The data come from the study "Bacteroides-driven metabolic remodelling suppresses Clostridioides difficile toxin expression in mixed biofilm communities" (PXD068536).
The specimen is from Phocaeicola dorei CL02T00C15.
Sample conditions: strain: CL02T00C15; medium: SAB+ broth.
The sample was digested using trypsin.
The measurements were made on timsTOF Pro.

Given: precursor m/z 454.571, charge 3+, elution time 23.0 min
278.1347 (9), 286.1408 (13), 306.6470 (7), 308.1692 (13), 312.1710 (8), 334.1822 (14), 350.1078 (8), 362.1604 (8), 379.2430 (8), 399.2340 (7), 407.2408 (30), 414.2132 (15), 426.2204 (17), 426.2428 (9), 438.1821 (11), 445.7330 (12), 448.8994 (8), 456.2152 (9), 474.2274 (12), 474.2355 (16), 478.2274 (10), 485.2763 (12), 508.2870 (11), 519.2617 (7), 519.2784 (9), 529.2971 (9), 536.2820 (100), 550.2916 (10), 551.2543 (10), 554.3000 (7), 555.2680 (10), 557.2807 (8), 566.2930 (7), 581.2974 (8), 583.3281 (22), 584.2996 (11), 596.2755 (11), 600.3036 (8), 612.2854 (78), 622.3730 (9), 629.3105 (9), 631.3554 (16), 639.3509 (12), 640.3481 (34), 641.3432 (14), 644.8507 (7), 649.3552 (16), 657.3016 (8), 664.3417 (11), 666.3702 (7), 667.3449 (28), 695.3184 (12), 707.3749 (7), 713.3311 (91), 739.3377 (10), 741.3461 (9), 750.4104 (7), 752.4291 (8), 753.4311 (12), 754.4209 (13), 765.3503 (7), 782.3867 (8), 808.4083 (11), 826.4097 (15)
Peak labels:
426.22 → y3
555.27 → y4
278.13 → y4++
612.29 → y5
306.65 → y5++
713.33 → y6
826.41 → y7
478.23 → y8++
308.17 → b3
407.24 → b4
536.28 → b5
649.36 → b6
750.41 → b7
695.32 → y6-H2O
808.41 → y7-H2O
519.26 → y9-NH3++
631.36 → b6-H2O
379.24 → a4
508.29 → a5
448.90 → precursor-NH3+++
Proposed sequence: HVAVELTGENHR, confident, 99%
PTMs: none | Formula: C57H92N20O19 | Calculated mass: 1360.6848 Da | Matched intensity: 49% | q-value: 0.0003 | Protein match: dTDP-4-dehydrorhamnose 3,5-epimerase (rfbC, A0A858XPS8) | Position in protein: 97-108 | Residues the ladder does not order: H1-A3, N10-R12